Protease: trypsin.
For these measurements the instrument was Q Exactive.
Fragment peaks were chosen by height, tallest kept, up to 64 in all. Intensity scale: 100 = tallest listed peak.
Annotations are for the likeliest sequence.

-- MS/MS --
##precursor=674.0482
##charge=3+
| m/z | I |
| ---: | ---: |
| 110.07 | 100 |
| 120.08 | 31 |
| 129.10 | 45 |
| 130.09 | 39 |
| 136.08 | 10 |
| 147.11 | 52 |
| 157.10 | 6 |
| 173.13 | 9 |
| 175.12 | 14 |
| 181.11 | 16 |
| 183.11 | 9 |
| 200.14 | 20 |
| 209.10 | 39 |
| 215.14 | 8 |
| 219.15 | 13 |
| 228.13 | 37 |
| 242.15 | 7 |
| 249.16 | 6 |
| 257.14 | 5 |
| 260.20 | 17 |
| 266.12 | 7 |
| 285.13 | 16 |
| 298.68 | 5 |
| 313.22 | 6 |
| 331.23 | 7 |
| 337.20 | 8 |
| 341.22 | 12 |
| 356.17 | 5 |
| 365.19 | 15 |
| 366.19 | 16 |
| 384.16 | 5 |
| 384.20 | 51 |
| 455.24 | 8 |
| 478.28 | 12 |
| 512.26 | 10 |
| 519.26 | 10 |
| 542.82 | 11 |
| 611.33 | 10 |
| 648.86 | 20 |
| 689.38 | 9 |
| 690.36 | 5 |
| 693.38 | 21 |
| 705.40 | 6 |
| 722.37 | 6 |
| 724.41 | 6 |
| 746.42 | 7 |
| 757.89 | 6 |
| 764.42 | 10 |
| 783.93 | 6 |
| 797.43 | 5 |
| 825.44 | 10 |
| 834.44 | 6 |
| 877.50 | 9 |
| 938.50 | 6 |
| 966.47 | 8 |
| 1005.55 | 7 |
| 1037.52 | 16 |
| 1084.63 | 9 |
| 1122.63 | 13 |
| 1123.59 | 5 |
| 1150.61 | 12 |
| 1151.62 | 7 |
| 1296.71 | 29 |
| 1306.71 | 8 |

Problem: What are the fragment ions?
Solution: 147.11 -> y1 +K, 260.20 -> y2 +I, 331.23 -> y3 +A, 1084.63 -> y10, 542.82 -> y10++, 1296.71 -> y12 +PD, 648.86 -> y12++, 705.40 -> y13++ +L, 384.20 -> b3 +VFH, 455.24 -> b4 +A, 512.26 -> b5 +G, 611.33 -> b6 +V, 724.41 -> b7 +L, 129.10 -> y1-H2O, 130.09 -> y1-NH3, 313.22 -> y3-H2O, 746.42 -> y14-NH3++, 366.19 -> b3-H2O, 219.15 -> a2, 157.10 -> int(GV), 181.11 -> int(HA-CO), 209.10 -> int(HA), 228.13 -> int(AGV), 257.14 -> int(FH-CO), 266.12 -> int(HAG), 285.13 -> int(FH), 341.22 -> int(AGVL), 356.17 -> int(FHA), 365.19 -> int(HAGV), 110.07 -> Imm-H, 120.08 -> Imm-F

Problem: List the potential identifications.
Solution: VFHAGVLPDGNMRPVVAIK - 90%

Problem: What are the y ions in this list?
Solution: y1, y2, y3, y10, y12 and y13.

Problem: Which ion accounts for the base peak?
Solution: The ion at m/z 110.07 is Imm-H, corresponding to the immonium ion of histidine.

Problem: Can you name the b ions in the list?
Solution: b3, b4, b5, b6 and b7.